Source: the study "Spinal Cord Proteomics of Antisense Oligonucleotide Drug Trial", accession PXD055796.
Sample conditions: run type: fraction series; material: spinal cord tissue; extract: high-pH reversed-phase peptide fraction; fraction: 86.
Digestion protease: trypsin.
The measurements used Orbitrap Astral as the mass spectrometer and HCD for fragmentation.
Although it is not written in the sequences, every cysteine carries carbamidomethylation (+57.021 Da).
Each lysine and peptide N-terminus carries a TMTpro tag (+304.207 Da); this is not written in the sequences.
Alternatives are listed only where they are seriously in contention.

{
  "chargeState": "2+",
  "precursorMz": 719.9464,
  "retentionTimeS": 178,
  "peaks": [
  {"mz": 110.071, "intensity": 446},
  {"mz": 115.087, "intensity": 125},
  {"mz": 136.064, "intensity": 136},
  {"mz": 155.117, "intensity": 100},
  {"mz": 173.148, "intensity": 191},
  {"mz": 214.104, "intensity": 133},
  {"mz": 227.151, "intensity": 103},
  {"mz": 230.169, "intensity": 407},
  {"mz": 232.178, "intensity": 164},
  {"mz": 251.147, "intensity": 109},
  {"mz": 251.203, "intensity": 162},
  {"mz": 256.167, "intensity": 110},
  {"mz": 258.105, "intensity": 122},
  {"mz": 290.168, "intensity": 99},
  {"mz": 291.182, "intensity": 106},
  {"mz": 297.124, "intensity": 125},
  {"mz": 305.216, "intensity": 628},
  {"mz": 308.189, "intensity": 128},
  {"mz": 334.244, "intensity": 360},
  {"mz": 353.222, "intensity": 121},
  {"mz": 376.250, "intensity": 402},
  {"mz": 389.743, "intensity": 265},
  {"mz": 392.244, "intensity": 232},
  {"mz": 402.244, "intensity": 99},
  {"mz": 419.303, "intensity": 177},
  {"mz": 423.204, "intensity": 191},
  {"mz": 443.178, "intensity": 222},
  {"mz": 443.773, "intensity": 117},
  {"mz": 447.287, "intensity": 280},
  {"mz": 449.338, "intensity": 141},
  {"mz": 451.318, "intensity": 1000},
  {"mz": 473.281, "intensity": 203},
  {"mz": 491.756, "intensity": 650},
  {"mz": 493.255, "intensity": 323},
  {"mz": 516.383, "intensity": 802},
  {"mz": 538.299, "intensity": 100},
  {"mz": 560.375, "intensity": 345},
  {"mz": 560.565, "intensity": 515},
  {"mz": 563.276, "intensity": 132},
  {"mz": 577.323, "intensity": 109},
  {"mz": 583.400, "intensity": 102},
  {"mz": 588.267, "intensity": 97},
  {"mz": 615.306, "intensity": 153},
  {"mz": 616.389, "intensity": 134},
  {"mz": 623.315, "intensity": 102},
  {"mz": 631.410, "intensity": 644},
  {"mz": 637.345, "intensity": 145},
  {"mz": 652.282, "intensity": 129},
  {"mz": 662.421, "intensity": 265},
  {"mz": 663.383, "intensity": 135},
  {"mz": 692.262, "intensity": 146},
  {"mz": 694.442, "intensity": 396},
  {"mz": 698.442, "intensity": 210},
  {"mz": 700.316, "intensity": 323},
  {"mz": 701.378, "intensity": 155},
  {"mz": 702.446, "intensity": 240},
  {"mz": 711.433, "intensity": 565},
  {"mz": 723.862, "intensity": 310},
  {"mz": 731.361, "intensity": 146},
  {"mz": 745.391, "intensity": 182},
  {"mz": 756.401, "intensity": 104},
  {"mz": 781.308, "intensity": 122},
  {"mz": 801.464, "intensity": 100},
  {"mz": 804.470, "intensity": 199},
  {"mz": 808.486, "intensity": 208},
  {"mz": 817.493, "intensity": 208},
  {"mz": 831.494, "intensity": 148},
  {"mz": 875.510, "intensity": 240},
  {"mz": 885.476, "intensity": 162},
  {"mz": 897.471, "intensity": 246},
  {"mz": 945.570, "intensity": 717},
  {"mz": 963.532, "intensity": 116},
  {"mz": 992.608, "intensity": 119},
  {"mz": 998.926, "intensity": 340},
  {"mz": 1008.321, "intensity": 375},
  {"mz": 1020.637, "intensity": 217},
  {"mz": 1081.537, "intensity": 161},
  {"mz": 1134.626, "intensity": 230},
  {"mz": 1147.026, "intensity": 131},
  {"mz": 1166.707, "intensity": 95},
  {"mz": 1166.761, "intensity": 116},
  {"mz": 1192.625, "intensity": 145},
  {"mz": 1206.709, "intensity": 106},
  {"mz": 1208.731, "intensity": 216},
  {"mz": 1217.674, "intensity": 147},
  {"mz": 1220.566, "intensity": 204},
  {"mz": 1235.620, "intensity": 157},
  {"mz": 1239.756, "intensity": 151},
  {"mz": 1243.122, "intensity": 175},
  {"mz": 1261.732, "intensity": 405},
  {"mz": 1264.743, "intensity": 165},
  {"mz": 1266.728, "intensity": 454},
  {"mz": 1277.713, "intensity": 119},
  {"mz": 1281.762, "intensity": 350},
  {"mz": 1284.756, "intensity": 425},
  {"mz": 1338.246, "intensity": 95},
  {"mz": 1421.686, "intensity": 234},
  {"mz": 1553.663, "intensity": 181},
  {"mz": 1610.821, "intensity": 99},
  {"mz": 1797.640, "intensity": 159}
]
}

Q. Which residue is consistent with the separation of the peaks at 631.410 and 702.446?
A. Subtraction gives 71.036, which matches the residue mass of alanine (A) (71.037).

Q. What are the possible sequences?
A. AALAAER(cit)K (90%)

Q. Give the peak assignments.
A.
451.32,y1
808.49,y4
992.61,y6
376.25,b1
447.29,b2
560.38,b3
631.41,b4
702.45,b5
831.49,b6
711.43,precursor-NH3²⁺
305.22,cleaved tag

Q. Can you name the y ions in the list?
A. y1, y4 and y6.